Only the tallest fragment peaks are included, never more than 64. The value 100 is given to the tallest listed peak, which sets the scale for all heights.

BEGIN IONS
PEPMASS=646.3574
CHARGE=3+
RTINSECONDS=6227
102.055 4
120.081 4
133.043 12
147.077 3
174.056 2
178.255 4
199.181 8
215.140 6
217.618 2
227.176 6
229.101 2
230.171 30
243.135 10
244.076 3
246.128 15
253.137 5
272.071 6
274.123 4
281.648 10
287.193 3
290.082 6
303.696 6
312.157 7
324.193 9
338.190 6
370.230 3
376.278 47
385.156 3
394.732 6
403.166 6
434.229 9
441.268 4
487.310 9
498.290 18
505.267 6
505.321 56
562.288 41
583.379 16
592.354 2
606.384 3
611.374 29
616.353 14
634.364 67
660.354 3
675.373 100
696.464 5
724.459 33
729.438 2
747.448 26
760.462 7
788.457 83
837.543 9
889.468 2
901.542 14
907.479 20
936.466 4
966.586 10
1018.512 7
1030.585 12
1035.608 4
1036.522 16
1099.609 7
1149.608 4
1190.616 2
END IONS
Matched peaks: 376.278 is y1; 505.321 is y2; 634.364 is y3; 747.448 is y4; 907.479 is y5; 1036.522 is y6; 1149.608 is y7; 287.193 is b1; 434.229 is b2; 505.267 is b3; 562.288 is b4; 675.373 is b5; 788.457 is b6; 901.542 is b7; 1030.585 is b8; 1190.616 is b9; 487.310 is y2-H2O; 616.353 is y3-H2O; 729.438 is y4-H2O; 889.468 is y5-H2O; 1018.512 is y6-H2O; 370.230 is b2-CH4SO; 441.268 is b3-CH4SO; 498.290 is b4-CH4SO; 611.374 is b5-CH4SO; 724.459 is b6-CH4SO; 837.543 is b7-CH4SO; 966.586 is b8-CH4SO; 760.462 is a6; 199.181 is internal-IL-CO; 215.140 is internal-IE-CO; 227.176 is internal-IL; 243.135 is internal-IE; 246.128 is internal-C[+57.0215]L-CO; 272.071 is internal-EC[+57.0215]-H2O; 274.123 is internal-C[+57.0215]L; 290.082 is internal-EC[+57.0215]; 385.156 is internal-IEC[+57.0215]-H2O; 403.166 is internal-IEC[+57.0215]; 102.055 is immonium E; 133.043 is immonium C(cam); 230.171 is intact tag
Top candidate: [+229.1629]-GM[+15.9949]AGILIEC[+57.0215]LEEK[+229.1629] (almost certain, 99%)
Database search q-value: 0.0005; Organism: Desulfitobacterium hafniense; Termini: one end was not made by the enzyme

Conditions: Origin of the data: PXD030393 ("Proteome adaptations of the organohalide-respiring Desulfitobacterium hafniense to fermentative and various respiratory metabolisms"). Organism: Desulfitobacterium hafniense DCB-2. Recorded for this sample: strain: DCB-2; material: cells; extract: OFF-Gel peptide fraction; fraction: 02. Digestion enzyme: trypsin. Instrument and fragmentation method: Orbitrap Fusion Lumos, HCD.